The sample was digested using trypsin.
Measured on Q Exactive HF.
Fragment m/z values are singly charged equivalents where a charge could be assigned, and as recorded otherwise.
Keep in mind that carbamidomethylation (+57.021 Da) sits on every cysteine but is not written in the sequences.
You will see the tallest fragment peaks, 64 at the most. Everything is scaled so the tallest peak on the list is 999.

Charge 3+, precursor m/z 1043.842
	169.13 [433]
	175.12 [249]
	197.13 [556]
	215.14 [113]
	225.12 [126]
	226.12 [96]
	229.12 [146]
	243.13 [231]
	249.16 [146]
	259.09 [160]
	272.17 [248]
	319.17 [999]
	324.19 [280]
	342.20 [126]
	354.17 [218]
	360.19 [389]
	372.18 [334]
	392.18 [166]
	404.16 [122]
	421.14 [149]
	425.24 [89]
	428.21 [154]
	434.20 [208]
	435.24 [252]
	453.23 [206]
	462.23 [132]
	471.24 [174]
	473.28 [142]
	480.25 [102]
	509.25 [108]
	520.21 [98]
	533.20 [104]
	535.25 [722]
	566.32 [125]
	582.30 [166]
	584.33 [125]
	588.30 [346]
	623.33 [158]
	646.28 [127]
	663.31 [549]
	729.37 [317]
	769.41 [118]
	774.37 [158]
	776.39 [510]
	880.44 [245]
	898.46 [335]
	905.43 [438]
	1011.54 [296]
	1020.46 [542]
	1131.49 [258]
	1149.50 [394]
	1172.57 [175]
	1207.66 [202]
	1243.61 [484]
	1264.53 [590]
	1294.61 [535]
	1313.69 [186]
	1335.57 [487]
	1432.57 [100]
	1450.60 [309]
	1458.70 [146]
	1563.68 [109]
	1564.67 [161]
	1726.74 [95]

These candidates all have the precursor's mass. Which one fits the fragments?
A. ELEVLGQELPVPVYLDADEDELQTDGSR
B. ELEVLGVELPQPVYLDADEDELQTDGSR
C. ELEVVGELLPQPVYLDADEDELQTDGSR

ELEVLGQELPVPVYLDADEDELQTDGSR (A). Matched b and y ions per candidate: 22 for A, 19 for B and 18 for C.

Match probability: 99%
Annotation: {"175.12": "y1", "319.17": "y3", "434.20": "y4", "535.25": "y5", "663.31": "y6", "776.39": "y7", "905.43": "y8", "1020.46": "y9", "1149.50": "y10", "1264.53": "y11", "1335.57": "y12", "1450.60": "y13", "1563.68": "y14", "1726.74": "y15", "243.13": "b2", "372.18": "b3", "471.24": "b4", "584.33": "b5", "769.41": "b7", "898.46": "b8", "1011.54": "b9", "1207.66": "b11", "646.28": "y6-NH3", "1131.49": "y10-H2O", "1432.57": "y13-H2O", "225.12": "b2-H2O", "354.17": "b3-H2O", "453.23": "b4-H2O", "566.32": "b5-H2O", "623.33": "b6-H2O", "880.44": "b8-H2O", "215.14": "a2", "169.13": "internal-PV-CO", "197.13": "internal-PV", "229.12": "internal-EV", "324.19": "internal-LEV-H2O", "342.20": "internal-LEV", "360.19": "internal-PVY", "392.18": "internal-YLD", "428.21": "internal-LGQE", "473.28": "internal-PVYL", "588.30": "internal-PVYLD"}